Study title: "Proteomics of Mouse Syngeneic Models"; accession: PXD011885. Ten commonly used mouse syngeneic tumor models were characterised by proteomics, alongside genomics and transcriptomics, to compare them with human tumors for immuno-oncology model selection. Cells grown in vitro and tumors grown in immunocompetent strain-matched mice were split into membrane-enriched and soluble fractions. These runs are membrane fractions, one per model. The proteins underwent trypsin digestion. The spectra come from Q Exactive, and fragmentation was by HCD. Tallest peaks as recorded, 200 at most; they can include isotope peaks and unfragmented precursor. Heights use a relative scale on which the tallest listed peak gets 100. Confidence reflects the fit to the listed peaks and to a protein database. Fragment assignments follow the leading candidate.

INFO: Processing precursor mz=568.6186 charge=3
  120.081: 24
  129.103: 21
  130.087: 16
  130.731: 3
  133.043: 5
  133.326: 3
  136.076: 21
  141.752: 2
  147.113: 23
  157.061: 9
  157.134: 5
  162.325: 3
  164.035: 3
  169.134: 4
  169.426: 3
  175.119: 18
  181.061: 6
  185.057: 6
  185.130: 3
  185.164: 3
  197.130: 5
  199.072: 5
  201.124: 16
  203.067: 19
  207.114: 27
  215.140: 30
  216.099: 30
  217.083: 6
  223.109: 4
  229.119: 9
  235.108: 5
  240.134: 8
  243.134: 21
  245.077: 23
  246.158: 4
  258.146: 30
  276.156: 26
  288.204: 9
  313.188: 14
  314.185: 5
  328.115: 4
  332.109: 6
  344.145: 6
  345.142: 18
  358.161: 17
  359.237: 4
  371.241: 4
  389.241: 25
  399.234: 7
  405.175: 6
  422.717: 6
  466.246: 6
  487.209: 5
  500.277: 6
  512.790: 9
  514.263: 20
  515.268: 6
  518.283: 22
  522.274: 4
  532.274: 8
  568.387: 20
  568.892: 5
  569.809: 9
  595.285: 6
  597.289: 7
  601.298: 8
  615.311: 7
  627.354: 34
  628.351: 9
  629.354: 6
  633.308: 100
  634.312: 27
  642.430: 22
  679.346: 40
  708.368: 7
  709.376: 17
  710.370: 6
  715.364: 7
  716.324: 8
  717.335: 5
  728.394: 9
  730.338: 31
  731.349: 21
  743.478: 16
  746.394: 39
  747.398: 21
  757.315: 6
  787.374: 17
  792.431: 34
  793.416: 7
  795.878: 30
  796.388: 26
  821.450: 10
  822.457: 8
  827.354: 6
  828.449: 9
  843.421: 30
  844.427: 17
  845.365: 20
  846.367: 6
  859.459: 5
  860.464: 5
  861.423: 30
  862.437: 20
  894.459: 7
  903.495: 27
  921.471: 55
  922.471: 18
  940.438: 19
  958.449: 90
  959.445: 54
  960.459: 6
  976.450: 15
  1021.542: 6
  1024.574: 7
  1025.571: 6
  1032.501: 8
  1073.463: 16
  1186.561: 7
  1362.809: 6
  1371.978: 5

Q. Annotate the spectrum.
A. y5 (633.308) | b8 (958.449) | b8 isotope (959.445) | y6 (746.394) | b5 (627.354) | y13++ (795.878) | b7 (843.421) | y7 (861.423) | a2 (215.140) | y2-H2O (258.146) | y5 isotope (634.312) | y2 (276.156) | y3 (389.241) | y1 (147.113) | DE internal (245.077) | y4 (518.283) | b2 (243.134) | y1-H2O (129.103) | y6 isotope (747.398) | ERLD internal (514.263) | b8-H2O (940.438) | y13-NH3++ (787.374) | b7 isotope (844.427) | LDE internal (358.161) | LD-CO internal (201.124) | y1-NH3 (130.087) | y8 (976.450) | b6 (728.394) | LD internal (229.119) | b3 (399.234) | b10 (1186.561) | DDL internal (344.145) | ERLD internal isotope (515.268) | y4-H2O (500.277) | DTD internal (332.109) | DT internal (217.083) | DT-H2O internal (199.072) | a3 (371.241)

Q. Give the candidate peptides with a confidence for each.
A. IERLDTDDLDEIEK [firm, 99%]

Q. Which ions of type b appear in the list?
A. b2, b3, b5, b6, b7, b8 and b10.

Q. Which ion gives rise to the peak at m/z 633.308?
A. The ion y5 accounts for m/z 633.308: the last 5 residues (DEIEK), charge 1+.

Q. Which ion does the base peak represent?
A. The annotation at m/z 633.308 is y5, which stands for the last 5 residues (DEIEK), charge 1+.

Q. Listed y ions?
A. y1, y2, y3, y4, y5, y6, y7, y8 and y13.